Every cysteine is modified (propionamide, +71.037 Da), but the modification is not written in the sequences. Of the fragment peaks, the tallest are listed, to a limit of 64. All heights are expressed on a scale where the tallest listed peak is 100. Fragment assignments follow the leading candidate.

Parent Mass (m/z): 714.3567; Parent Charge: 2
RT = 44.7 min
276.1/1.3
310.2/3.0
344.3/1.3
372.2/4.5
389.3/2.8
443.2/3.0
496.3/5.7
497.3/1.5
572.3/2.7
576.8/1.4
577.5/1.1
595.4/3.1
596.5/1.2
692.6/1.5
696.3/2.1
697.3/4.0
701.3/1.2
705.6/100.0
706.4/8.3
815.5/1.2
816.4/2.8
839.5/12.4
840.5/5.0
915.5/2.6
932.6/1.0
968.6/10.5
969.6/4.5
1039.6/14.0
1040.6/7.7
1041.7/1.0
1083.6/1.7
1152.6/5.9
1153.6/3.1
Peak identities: 310.2 = y2, 372.2 = b3-NH3, 389.3 = b3, 443.2 = b4-NH3, 496.3 = y4, 497.3 = y4 13C, 572.3 = b5-NH3, 595.4 = y5, 596.5 = y5 13C, 701.3 = b6-NH3, 705.6 = precursor-H2O++, 816.4 = b7-NH3, 839.5 = y7, 840.5 = y7 13C, 915.5 = b8-NH3, 968.6 = y8, 969.6 = y8 13C, 1039.6 = y9, 1040.6 = y9 13C, 1152.6 = y10, 1153.6 = y10 13C
Interpretation: QFIAEEDVSVYK, probability 0.99
PTMs: none
Chemical formula: C65H98N14O22
Matched intensity: 88%
Neutral mass: 1426.699 Da

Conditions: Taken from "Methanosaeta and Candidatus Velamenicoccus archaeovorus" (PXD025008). Sample conditions: run type: fraction series; organism: Methanosaeta and Candidatus Velamenicoccus archaeovorus (enrichment culture); material: cells; medium: methanogenic medium with limonene as carbon source; extract: 10 000 S pellet (10kS cells); fraction: gel slice 02. Digestion protease: trypsin. Instrument used: LTQ Orbitrap Velos. Fragmentation used: CID. The fragment scans are low resolution (about ±0.5 m/z).